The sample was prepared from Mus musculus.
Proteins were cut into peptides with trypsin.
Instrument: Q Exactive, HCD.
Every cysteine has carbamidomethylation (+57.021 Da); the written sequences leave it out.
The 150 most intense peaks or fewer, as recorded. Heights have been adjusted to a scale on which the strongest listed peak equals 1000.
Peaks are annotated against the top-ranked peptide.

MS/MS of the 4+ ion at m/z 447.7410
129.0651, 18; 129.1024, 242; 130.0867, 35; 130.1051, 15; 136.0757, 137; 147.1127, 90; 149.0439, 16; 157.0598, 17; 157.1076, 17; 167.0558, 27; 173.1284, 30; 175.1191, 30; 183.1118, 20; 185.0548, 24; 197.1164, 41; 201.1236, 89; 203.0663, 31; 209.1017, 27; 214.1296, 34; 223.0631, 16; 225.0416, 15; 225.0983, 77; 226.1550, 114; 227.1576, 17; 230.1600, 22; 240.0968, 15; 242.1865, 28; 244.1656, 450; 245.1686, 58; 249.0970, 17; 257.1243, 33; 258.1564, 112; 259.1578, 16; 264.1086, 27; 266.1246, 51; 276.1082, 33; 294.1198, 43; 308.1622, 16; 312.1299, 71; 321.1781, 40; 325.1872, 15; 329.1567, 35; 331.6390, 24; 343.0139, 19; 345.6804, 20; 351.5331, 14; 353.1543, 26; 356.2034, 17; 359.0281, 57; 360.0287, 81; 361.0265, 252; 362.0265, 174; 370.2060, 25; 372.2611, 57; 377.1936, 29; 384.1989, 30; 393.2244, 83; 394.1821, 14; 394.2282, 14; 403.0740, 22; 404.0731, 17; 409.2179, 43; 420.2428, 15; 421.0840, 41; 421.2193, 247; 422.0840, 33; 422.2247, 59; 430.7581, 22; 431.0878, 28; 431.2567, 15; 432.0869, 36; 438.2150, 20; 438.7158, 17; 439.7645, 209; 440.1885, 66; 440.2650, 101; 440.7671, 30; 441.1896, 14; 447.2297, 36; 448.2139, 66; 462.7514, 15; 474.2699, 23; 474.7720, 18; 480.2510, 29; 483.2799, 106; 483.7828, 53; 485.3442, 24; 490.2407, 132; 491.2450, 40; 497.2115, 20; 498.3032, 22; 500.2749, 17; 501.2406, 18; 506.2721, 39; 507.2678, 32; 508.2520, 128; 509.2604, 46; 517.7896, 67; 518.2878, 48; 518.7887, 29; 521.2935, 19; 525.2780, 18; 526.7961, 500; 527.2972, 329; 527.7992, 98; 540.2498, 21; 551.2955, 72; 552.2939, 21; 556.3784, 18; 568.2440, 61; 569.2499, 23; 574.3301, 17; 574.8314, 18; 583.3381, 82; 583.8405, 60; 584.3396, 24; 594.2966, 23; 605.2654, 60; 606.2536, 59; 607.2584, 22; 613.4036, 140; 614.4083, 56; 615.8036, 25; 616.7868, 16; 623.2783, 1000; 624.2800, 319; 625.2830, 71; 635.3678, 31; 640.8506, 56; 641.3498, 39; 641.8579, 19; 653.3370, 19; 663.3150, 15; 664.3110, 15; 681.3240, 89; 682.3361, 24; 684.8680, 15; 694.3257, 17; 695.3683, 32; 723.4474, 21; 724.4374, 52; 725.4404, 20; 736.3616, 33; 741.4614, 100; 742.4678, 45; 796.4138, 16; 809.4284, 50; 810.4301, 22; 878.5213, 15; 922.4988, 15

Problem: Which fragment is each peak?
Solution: y1 at 147.11, y2 at 244.17, y3 at 372.26, y4 at 485.34, y5 at 556.38, y6 at 613.40, y7 at 741.46, y8 at 878.52, y8++ at 439.76, y9++ at 483.28, y10++ at 526.80, y10+++ at 351.53, y11++ at 583.34, y12++ at 640.85, b2 at 258.16, b3 at 421.22, b4 at 508.25, b5 at 623.28, b6 at 736.36, b11++ at 616.79, y1-H2O at 129.10, y1-NH3 at 130.09, y2-H2O at 226.16, y7-NH3 at 724.44, y9-H2O++ at 474.27, y10-H2O++ at 517.79, y11-H2O++ at 574.33, b4-H2O at 490.24, b5-H2O at 605.27, b5-NH3 at 606.25, a2 at 230.16, a3 at 393.22, int. GA at 129.07, int. IS-CO at 173.13, int. IS-H2O at 183.11, int. SD-H2O at 185.05, int. IS at 201.12, int. SD at 203.07, int. SH at 225.10, int. LK at 242.19, int. QGA at 257.12, int. HQ at 266.12, int. SSH-H2O at 294.12, int. SSH at 312.13, int. SHQ at 353.15, int. QGAL at 370.21, int. HQGA at 394.18, int. SSHQ at 440.19, Imm-Y at 136.08, y1-H2O isotope at 130.11, y2-H2O isotope at 227.16, y2 isotope at 245.17, b2 isotope at 259.16, a3 isotope at 394.23, b3 isotope at 422.22, y8++ isotope at 440.27, y8++ 2nd isotope at 440.77, int. SSHQ isotope at 441.19, y9-H2O++ isotope at 474.77, y9++ isotope at 483.78, b4-H2O isotope at 491.25, y10-H2O++ isotope at 518.29, y10-H2O++ 2nd isotope at 518.79, y10++ isotope at 527.30, y10++ 2nd isotope at 527.80, y11-H2O++ isotope at 574.83, y11++ isotope at 583.84, y11++ 2nd isotope at 584.34, b5-NH3 isotope at 607.26, y6 isotope at 614.41, b5 isotope at 624.28, b5 2nd isotope at 625.28, y12++ isotope at 641.35, y7-NH3 isotope at 725.44, y7 isotope at 742.47

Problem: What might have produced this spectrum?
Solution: RTYSDISSHQGALKPK
Confidence: high, 99%
Not ruled out: none found

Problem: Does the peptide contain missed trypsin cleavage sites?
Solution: Uncut after R1; total 1.

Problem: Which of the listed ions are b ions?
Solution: b2, b3, b4, b5, b6 and b11.